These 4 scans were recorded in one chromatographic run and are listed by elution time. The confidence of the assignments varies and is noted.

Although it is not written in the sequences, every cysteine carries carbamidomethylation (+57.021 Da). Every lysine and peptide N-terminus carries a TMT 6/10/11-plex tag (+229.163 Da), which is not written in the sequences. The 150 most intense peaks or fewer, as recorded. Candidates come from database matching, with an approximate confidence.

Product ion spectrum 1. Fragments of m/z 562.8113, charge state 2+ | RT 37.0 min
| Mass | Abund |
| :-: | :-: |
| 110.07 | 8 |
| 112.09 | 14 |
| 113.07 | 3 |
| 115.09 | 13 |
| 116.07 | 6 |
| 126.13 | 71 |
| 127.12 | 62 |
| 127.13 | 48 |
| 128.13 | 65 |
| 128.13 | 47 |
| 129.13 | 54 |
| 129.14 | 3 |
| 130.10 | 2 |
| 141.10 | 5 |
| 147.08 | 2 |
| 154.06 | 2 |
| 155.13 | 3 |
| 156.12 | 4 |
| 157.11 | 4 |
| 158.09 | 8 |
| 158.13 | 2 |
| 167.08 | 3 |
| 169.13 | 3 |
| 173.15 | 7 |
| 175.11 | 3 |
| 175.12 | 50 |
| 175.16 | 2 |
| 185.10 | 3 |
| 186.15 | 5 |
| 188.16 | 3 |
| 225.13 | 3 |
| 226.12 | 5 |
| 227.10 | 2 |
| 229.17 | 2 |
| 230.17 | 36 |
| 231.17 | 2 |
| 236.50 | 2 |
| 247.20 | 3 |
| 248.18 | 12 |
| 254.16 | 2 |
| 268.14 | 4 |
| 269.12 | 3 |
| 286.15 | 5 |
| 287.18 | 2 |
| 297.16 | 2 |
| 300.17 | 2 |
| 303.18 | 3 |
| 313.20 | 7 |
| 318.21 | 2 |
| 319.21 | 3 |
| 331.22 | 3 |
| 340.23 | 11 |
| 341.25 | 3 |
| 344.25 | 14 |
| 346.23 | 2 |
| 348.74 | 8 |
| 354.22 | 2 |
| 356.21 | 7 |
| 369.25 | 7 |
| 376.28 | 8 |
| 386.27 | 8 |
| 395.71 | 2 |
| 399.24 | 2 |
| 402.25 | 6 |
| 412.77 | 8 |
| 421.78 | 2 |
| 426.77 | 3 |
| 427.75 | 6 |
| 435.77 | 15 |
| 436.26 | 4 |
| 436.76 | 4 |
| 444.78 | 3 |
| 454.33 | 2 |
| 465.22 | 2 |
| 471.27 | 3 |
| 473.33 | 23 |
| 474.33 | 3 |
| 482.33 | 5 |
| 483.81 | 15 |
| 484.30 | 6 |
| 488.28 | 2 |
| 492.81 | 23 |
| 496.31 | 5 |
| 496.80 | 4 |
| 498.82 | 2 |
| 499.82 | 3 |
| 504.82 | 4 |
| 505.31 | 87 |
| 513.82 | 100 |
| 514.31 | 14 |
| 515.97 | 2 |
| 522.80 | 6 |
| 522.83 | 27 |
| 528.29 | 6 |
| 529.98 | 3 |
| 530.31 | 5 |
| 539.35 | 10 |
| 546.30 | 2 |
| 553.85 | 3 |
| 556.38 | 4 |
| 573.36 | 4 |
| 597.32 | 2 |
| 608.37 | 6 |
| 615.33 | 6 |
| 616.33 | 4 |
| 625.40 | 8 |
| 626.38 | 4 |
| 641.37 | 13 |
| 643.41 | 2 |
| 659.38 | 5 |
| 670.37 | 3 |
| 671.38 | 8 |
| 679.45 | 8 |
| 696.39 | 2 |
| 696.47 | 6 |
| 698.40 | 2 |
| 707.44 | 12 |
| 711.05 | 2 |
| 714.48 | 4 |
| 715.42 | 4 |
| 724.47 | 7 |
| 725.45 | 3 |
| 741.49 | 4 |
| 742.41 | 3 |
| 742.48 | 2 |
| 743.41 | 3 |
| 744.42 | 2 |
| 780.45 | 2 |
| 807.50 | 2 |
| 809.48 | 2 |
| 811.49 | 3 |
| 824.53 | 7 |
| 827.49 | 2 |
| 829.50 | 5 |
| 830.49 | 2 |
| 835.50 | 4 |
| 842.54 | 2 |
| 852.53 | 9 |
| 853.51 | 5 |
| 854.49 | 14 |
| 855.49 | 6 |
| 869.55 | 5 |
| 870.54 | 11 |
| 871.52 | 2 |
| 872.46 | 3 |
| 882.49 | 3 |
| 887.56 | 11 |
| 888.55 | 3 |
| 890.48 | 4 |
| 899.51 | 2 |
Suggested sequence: RLGS(+79.97)VQR (confident)
Mods: phosphorylation on S4
Peaks accounted for: [(175.12, "y1"), (303.18, "y2"), (402.25, "y3"), (386.27, "b1"), (556.38, "b3"), (157.11, "y1-H2O"), (158.09, "y1-NH3"), (286.15, "y2-NH3"), (471.27, "y4-H3PO4"), (528.29, "y5-H3PO4"), (641.37, "y6-H3PO4"), (482.33, "b2-NH3"), (539.35, "b3-NH3"), (625.40, "b4-H3PO4"), (313.20, "b4-H3PO4 2+"), (724.47, "b5-H3PO4"), (852.53, "b6-H3PO4"), (426.77, "b6-H3PO4 2+"), (513.82, "precursor-H3PO4 2+"), (112.09, "Imm-R-NH3"), (230.17, "whole tag"), (126.13, "reporter"), (127.12, "reporter"), (127.13, "reporter"), (128.13, "reporter"), (128.13, "reporter"), (129.13, "reporter"), (129.14, "reporter"), (231.17, "whole tag iso1")]

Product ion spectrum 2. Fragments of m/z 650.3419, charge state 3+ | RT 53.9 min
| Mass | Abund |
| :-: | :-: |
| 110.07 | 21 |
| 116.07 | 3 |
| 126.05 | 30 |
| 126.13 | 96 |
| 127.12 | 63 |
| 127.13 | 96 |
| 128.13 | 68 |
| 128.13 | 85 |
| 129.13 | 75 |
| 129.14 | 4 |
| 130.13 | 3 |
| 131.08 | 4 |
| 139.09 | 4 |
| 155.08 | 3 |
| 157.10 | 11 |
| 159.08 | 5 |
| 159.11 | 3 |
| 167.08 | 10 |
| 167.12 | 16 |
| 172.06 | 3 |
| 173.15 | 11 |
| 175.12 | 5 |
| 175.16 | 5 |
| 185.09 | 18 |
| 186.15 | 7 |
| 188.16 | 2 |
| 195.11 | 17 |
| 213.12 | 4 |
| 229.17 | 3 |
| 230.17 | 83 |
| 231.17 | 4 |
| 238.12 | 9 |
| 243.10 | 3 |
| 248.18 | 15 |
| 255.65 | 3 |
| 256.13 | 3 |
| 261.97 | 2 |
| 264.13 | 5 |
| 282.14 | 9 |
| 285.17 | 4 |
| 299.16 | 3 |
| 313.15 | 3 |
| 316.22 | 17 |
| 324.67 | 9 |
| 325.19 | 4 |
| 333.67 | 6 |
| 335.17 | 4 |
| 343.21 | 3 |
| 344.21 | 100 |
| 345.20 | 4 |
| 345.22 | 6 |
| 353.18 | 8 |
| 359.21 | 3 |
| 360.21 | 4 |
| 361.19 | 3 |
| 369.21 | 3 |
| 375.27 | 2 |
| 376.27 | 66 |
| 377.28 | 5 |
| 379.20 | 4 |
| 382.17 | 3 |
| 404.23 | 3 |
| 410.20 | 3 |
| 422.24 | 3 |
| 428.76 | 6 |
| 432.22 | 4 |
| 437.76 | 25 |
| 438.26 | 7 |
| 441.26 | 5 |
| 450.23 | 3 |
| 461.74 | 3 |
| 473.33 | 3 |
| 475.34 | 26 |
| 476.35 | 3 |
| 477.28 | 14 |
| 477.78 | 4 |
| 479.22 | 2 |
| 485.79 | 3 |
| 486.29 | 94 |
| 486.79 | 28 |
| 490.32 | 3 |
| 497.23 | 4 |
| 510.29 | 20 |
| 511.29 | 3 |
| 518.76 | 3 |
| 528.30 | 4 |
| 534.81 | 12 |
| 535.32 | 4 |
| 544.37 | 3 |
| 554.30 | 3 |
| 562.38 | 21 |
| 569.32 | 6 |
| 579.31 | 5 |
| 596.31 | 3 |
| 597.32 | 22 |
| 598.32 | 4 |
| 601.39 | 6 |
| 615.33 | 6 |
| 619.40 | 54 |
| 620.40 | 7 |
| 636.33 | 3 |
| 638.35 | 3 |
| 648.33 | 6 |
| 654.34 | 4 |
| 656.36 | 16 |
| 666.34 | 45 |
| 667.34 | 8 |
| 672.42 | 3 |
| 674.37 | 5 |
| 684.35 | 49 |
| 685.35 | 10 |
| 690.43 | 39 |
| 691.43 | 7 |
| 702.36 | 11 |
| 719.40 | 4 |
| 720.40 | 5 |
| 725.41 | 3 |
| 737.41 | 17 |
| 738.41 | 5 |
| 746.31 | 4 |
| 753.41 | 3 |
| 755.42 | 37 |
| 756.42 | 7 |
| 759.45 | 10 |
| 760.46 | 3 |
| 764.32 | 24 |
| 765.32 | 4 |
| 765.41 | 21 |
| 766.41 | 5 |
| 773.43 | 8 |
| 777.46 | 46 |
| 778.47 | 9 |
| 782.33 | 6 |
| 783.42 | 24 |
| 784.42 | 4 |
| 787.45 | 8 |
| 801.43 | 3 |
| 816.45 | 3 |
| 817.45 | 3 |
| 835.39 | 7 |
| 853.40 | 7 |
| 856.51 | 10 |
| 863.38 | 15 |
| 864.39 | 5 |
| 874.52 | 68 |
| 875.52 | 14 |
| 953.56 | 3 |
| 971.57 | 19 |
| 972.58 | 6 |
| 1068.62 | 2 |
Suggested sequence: NPSS(+79.97)SVPPPSAGSVK (possible) / NPSSS(+79.97)VPPPSAGSVK (unlikely) / NPS(+79.97)SSVPPPSAGSVK (unlikely)
The doubt is over which residue is modified.
Peaks accounted for (top candidate): [(376.27, "y1"), (475.34, "y2"), (562.38, "y3"), (619.40, "y4"), (690.43, "y5"), (777.46, "y6"), (874.52, "y7"), (437.76, "y7 2+"), (971.57, "y8"), (486.29, "y8 2+"), (1068.62, "y9"), (534.81, "y9 2+"), (344.21, "b1"), (441.26, "b2"), (528.30, "b3"), (782.33, "b5"), (544.37, "y3-H2O"), (601.39, "y4-H2O"), (672.42, "y5-H2O"), (759.45, "y6-H2O"), (856.51, "y7-H2O"), (428.76, "y7-H2O 2+"), (953.56, "y8-H2O"), (477.28, "y8-H2O 2+"), (702.36, "y12-H2O 2+"), (510.29, "b3-H2O"), (597.32, "b4-H3PO4"), (684.35, "b5-H3PO4"), (764.32, "b5-H2O"), (783.42, "b6-H3PO4"), (863.38, "b6-H2O"), (316.22, "a1"), (131.08, "int(SA-CO)"), (157.10, "int(PS-CO)"), (159.08, "int(SA)"), (167.08, "int(PS-H2O)"), (167.12, "int(PP-CO)"), (185.09, "int(PS)"), (195.11, "int(PP)"), (238.12, "int(PSA-H2O)"), (256.13, "int(PSA)"), (264.13, "int(PPS-H2O)"), (282.14, "int(PPS)"), (313.15, "int(PSAG)"), (353.18, "int(PPSA)"), (379.20, "int(PPPS)"), (410.20, "int(PPSAG)"), (450.23, "int(PPPSA)"), (497.23, "int(PPSAGS)"), (230.17, "whole tag"), (126.13, "reporter"), (127.12, "reporter"), (127.13, "reporter"), (128.13, "reporter"), (128.13, "reporter"), (129.13, "reporter"), (129.14, "reporter"), (130.13, "reporter"), (231.17, "whole tag iso1"), (345.22, "b1 iso1"), (377.28, "y1 iso1"), (438.26, "y7 2+ iso1"), (476.35, "y2 iso1"), (477.78, "y8-H2O 2+ iso1"), (486.79, "y8 2+ iso1"), (511.29, "b3-H2O iso1"), (535.32, "y9 2+ iso1"), (598.32, "b4-H3PO4 iso1"), (620.40, "y4 iso1"), (685.35, "b5-H3PO4 iso1"), (691.43, "y5 iso1"), (760.46, "y6-H2O iso1"), (765.32, "b5-H2O iso1"), (778.47, "y6 iso1"), (784.42, "b6-H3PO4 iso1"), (864.39, "b6-H2O iso1"), (875.52, "y7 iso1"), (972.58, "y8 iso1")]

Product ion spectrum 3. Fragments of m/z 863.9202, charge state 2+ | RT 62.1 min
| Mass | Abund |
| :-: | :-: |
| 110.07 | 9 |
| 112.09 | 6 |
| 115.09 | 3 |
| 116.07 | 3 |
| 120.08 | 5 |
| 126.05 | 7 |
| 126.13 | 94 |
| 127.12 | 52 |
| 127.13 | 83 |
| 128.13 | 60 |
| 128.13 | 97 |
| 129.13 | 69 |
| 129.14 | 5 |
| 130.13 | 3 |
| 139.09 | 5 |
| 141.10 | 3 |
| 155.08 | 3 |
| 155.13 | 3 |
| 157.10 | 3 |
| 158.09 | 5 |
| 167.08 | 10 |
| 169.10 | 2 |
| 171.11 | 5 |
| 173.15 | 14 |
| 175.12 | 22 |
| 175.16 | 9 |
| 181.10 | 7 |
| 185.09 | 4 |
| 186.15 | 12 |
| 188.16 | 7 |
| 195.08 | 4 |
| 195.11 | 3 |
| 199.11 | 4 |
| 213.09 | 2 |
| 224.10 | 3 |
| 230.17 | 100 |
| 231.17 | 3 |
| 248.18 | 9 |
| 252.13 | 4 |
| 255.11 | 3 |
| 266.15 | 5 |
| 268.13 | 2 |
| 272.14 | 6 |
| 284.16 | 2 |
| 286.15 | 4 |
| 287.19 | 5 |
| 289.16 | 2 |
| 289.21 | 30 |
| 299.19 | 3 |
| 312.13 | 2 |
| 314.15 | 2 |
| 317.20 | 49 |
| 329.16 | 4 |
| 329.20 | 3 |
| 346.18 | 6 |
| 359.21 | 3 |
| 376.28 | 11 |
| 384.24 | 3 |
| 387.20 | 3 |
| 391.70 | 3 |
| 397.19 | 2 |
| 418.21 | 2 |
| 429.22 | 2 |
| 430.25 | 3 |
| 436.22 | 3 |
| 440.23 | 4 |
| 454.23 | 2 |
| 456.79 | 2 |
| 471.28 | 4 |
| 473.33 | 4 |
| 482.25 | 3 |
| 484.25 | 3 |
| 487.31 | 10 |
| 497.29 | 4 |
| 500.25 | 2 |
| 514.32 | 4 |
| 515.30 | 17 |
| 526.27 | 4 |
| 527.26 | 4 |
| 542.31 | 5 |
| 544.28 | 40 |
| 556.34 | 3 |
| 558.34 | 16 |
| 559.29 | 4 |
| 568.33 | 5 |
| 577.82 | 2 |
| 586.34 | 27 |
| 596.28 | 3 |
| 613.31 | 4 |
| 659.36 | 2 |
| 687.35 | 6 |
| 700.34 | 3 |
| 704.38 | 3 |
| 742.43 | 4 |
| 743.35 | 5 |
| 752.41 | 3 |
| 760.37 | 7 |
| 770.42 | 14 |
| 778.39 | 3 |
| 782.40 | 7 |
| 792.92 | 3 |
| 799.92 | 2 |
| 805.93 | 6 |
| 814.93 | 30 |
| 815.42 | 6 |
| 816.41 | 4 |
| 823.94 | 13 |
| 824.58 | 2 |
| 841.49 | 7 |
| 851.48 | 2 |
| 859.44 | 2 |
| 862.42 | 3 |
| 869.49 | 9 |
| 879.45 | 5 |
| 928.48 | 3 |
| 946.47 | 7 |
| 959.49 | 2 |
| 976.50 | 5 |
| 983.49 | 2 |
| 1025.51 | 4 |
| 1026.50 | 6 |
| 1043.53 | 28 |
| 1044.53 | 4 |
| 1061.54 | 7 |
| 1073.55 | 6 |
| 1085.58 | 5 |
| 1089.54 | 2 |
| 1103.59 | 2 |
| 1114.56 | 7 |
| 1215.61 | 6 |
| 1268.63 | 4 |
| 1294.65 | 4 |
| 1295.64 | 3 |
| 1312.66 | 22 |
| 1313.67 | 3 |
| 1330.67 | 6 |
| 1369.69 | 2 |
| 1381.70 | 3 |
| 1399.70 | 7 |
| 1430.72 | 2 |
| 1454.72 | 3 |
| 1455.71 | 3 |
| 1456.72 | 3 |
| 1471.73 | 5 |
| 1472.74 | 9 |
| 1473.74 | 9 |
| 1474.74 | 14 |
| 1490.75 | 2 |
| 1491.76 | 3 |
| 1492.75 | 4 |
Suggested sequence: SPTAPSVFS(+79.97)PTGNR (confident)
Mods: phosphorylation on S9
Peaks accounted for: [(175.12, "y1"), (289.16, "y2"), (346.18, "y3"), (544.28, "y5"), (317.20, "b1"), (515.30, "b3"), (586.34, "b4"), (770.42, "b6"), (869.49, "b7"), (158.09, "y1-NH3"), (272.14, "y2-NH3"), (329.16, "y3-NH3"), (429.22, "y4-H2O"), (526.27, "y5-H2O"), (527.26, "y5-NH3"), (613.31, "y6-H3PO4"), (760.37, "y7-H3PO4"), (859.44, "y8-H3PO4"), (946.47, "y9-H3PO4"), (1043.53, "y10-H3PO4"), (1114.56, "y11-H3PO4"), (1215.61, "y12-H3PO4"), (1312.66, "y13-H3PO4"), (497.29, "b3-H2O"), (568.33, "b4-H2O"), (752.41, "b6-H2O"), (851.48, "b7-H2O"), (1085.58, "b9-H3PO4"), (289.21, "a1"), (487.31, "a3"), (558.34, "a4"), (742.43, "a6"), (841.49, "a7"), (814.93, "precursor-H3PO4 2+"), (141.10, "int(AP-CO)"), (157.10, "int(PS-CO)"), (167.08, "int(PS-H2O)"), (169.10, "int(AP)"), (171.11, "int(PT-CO)"), (181.10, "int(PT-H2O)"), (185.09, "int(PS)"), (199.11, "int(PT)"), (266.15, "int(PSV-H2O)"), (284.16, "int(PSV)"), (454.23, "int(PTAPS)"), (112.09, "Imm-R-NH3"), (120.08, "Imm-F"), (230.17, "whole tag"), (126.13, "reporter"), (127.12, "reporter"), (127.13, "reporter"), (128.13, "reporter"), (128.13, "reporter"), (129.13, "reporter"), (129.14, "reporter"), (130.13, "reporter"), (231.17, "whole tag iso1"), (1044.53, "y10-H3PO4 iso1"), (1313.67, "y13-H3PO4 iso1")]

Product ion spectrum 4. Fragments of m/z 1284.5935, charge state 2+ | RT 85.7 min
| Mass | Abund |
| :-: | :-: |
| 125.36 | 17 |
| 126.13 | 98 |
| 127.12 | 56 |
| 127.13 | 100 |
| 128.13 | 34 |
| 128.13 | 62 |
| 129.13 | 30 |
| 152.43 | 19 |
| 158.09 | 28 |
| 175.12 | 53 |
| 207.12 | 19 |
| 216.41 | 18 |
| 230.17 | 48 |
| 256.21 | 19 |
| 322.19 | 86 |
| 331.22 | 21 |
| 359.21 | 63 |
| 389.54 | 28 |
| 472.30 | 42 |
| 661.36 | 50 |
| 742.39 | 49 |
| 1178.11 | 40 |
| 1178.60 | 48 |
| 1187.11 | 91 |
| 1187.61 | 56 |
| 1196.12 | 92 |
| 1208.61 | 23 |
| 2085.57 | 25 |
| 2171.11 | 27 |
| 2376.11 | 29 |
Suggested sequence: ELSNS(+79.97)PLRENSFGS(+79.97)PLEFR (likely) / ELS(+79.97)NSPLRENSFGS(+79.97)PLEFR (unlikely) / ELSNSPLRENS(+79.97)FGS(+79.97)PLEFR (unlikely) / ELSNS(+79.97)PLRENS(+79.97)FGSPLEFR (unlikely)
The doubt is over which residue is modified.
Peaks accounted for (top candidate): [(175.12, "y1"), (322.19, "y2"), (661.36, "y5"), (359.21, "b1"), (472.30, "b2"), (158.09, "y1-NH3"), (742.39, "b5-H3PO4"), (331.22, "a1"), (230.17, "whole tag"), (126.13, "reporter"), (127.12, "reporter"), (127.13, "reporter"), (128.13, "reporter"), (128.13, "reporter"), (129.13, "reporter")]

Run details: The sample under study is from Homo sapiens. Conditions of this sample: strain: HuCCT1; material: biliary tract cancer cells; extract: IMAC phosphopeptide enrichment. For digestion, trypsin was used. The mass spectrometer used for acquisition was Q Exactive.